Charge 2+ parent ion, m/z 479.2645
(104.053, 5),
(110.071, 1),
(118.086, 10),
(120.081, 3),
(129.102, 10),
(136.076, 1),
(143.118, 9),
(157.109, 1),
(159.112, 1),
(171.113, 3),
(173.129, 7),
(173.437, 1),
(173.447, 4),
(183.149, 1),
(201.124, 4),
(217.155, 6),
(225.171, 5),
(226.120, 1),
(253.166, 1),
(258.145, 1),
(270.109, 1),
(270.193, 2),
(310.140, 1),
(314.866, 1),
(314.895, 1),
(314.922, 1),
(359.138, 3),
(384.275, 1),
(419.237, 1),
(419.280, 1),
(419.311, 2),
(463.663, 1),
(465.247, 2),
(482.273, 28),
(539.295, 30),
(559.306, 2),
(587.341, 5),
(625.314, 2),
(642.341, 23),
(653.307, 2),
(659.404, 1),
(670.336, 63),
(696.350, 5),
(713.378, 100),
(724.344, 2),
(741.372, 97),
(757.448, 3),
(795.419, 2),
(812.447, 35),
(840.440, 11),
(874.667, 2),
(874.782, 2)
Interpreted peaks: imm. M at 104.053, y1 at 118.086, int. AV-CO at 143.118, int. AV at 171.113, y2 at 217.155, b2-NH3 at 253.166, int. PDG at 270.109, b2 at 270.193, y4 at 419.237, b4-NH3 at 465.247, b4 at 482.273, b5 at 539.295, a6 at 642.341, b6-NH3 at 653.307, b6 at 670.336, a7 at 713.378, b7-NH3 at 724.344, b7 at 741.372, a8 at 812.447, b8 at 840.440
Suggested sequence: RLPDGMAVV [almost certain]
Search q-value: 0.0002 | Protein: Neuron navigator 2 (NAV2, Q8IVL1) | Taxon: Homo sapiens | Precursor neutral mass: 956.514 Da

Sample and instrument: Species sampled: Homo sapiens. Note that the peptides were measured with no protease digestion. The data come from Orbitrap Fusion.